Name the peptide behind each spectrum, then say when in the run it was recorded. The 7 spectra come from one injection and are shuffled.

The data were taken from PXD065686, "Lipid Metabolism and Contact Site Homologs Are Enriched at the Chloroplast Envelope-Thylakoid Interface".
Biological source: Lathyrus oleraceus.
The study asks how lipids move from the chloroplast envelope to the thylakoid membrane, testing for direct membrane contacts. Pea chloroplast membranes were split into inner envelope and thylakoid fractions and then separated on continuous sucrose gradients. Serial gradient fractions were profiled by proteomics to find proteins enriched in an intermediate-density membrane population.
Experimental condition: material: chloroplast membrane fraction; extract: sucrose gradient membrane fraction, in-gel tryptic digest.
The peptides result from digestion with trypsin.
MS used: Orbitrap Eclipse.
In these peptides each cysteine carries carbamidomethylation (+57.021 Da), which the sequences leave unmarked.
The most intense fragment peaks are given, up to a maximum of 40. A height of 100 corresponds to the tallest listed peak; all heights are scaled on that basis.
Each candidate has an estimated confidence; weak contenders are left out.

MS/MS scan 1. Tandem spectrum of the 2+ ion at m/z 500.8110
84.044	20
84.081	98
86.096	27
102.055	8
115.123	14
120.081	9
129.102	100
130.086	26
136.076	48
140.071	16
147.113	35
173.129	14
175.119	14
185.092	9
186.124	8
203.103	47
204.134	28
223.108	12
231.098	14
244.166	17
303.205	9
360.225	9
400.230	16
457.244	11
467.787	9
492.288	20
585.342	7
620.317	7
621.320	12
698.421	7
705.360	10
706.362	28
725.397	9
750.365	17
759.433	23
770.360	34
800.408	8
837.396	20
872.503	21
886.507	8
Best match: KLNTQLVGK
Certainty: secure
Fragment ions: 147.113 y1; 204.134 y2; 303.205 y3; 759.433 y7; 585.342 b5; 698.421 b6; 129.102 y1-H2O; 130.086 y1-NH3; 186.124 y2-H2O; 84.044 Q-NH3 immonium; 84.081 K-NH3 immonium; 86.096 L/I immonium
Elution time: 17.6 minutes

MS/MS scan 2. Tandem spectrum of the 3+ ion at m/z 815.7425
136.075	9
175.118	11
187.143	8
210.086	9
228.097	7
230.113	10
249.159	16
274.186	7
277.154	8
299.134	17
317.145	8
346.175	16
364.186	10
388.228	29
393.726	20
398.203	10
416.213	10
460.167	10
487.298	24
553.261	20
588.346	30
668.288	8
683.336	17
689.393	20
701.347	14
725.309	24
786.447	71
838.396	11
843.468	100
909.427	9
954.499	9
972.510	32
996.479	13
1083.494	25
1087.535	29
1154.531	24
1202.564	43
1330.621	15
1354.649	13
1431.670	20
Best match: GTSAVEGVVTLTQDDEGPTTVNVR
Certainty: secure
Fragment ions: 175.118 y1; 274.186 y2; 388.228 y3; 487.298 y4; 588.346 y5; 689.393 y6; 786.447 y7; 393.726 y7++; 843.468 y8; 972.510 y9; 1087.535 y10; 1202.564 y11; 1330.621 y12; 1431.670 y13; 317.145 b4; 416.213 b5; 701.347 b8; 954.499 y9-H2O; 228.097 b3-H2O; 299.134 b4-H2O; 398.203 b5-H2O; 683.336 b8-H2O; 230.113 int(TQ); 460.167 int(TQDD)
Apparently also in the isolation window: LYSIASSAIGDFGDSK, charge 2, m/z 815.90; its peaks: 277.154 b2; 364.186 b3; 553.261 y5; 668.288 y6; 725.309 y7; 838.396 y8; 909.427 y9; 1083.494 y11; 1154.531 y12; 1354.649 y14
Elution time: 77.2 minutes

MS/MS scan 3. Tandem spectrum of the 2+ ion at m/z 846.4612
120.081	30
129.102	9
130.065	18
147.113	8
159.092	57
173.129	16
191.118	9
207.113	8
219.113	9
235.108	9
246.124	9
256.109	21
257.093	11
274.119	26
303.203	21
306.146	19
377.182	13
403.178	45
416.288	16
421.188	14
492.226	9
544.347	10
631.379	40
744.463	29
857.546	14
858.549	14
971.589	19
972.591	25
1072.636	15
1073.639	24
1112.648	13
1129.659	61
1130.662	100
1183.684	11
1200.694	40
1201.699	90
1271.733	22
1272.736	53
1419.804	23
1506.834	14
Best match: WSFAAGTNLLSQLGVK
Certainty: secure
Fragment ions: 147.113 y1; 303.203 y3; 416.288 y4; 544.347 y5; 631.379 y6; 744.463 y7; 857.546 y8; 971.589 y9; 1072.636 y10; 1129.659 y11; 1200.694 y12; 1271.733 y13; 274.119 b2; 421.188 b3; 492.226 b4; 129.102 y1-H2O; 256.109 b2-H2O; 403.178 b3-H2O; 246.124 a2; 191.118 int(FA-CO); 207.113 int(SF-CO); 219.113 int(FA); 235.108 int(SF); 306.146 int(SFA); 377.182 int(SFAA); 120.081 F immonium; 159.092 W immonium; 858.549 y8 M+1
Elution time: 108.4 minutes

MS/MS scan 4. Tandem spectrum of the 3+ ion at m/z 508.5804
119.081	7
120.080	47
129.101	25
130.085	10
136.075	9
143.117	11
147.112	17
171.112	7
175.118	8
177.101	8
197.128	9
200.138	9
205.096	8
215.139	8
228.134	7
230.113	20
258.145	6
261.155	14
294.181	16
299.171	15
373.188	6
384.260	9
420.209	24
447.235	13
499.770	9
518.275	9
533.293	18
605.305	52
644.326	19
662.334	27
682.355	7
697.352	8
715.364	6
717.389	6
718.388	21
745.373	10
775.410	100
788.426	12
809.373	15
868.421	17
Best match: TQITEAAM[+15.9949]ELGSEK
Certainty: secure
Fragment ions: 147.112 y1; 420.209 y4; 533.293 y5; 662.334 y6; 809.373 y7; 230.113 b2; 644.326 b6; 715.364 b7; 129.101 y1-H2O; 130.085 y1-NH3; 258.145 y2-H2O; 745.373 y7-CH4SO; 697.352 b7-H2O
Apparently also in the isolation window: AGIGISAWNK, charge 2, m/z 508.78; its peaks: 261.155 y2; 299.171 b4; 447.235 y3; 518.275 y4; 605.305 y5; 718.388 y6; 775.410 y7
Elution time: 52.6 minutes

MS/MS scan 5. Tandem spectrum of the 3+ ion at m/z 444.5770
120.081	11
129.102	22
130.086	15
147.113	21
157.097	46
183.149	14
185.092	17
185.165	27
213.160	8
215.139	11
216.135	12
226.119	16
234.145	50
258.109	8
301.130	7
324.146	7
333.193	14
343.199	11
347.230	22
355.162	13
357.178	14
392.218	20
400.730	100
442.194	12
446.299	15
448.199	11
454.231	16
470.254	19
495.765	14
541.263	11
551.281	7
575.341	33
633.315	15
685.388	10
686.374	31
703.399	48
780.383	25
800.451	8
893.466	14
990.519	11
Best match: VLEPLFYHWK
Certainty: secure
Fragment ions: 147.113 y1; 333.193 y2; 470.254 y3; 633.315 y4; 780.383 y5; 893.466 y6; 990.519 y7; 495.765 y7++; 213.160 b2; 129.102 y1-H2O; 130.086 y1-NH3; 551.281 y8-H2O++; 185.165 a2; 448.199 int(FYH); 120.081 F immonium
Elution time: 77.9 minutes

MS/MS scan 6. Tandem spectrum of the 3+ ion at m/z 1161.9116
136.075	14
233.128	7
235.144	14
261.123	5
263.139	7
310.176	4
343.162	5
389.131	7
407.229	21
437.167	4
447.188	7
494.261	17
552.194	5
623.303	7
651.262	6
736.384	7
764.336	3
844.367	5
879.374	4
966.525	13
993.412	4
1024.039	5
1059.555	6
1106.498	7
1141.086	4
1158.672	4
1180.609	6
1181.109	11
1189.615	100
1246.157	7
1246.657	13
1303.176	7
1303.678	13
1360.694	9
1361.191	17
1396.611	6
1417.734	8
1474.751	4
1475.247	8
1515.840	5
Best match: VYSDADLDNIPYADSETVSNRPLLVIESPYK
Certainty: secure
Fragment ions: 310.176 y2; 407.229 y3; 494.261 y4; 623.303 y5; 736.384 y6; 1158.672 y10; 1515.840 y13; 966.525 y17++; 1024.039 y18++; 1059.555 y19++; 1141.086 y20++; 1189.615 y21++; 1246.157 y22++; 1303.176 y23++; 1360.694 y24++; 1474.751 y26++; 263.139 b2; 651.262 b6; 879.374 b8; 993.412 b9; 1106.498 b10; 1180.609 y21-H2O++; 1181.109 y21-NH3++; 447.188 b4-H2O; 235.144 a2; 233.128 int(PY-CO); 261.123 int(PY); 343.162 int(LDN); 389.131 int(SDAD); 437.167 int(YSDA); 136.075 Y immonium; 1246.657 y22++ M+1; 1303.678 y23++ M+1; 1361.191 y24++ M+1; 1475.247 y26++ M+1
Elution time: 94.4 minutes

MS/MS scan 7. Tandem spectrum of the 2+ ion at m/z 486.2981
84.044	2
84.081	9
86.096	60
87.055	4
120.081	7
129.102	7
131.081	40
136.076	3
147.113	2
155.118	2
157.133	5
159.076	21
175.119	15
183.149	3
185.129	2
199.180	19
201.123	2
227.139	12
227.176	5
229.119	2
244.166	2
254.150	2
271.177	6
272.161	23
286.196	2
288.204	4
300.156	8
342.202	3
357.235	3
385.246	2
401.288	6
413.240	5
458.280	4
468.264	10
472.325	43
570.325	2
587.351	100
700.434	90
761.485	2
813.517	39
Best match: SALLDALLR
Certainty: secure
Fragment ions: 175.119 y1; 288.204 y2; 401.288 y3; 472.325 y4; 587.351 y5; 700.434 y6; 813.517 y7; 159.076 b2; 272.161 b3; 385.246 b4; 271.177 y2-NH3; 570.325 y5-NH3; 254.150 b3-H2O; 131.081 a2; 244.166 a3; 157.133 int(AL-CO); 185.129 int(AL); 199.180 int(LL-CO); 201.123 int(LD-CO); 227.176 int(LL); 229.119 int(LD); 300.156 int(LDA); 342.202 int(LLD); 413.240 int(ALLD); 86.096 L/I immonium
Elution time: 86.6 minutes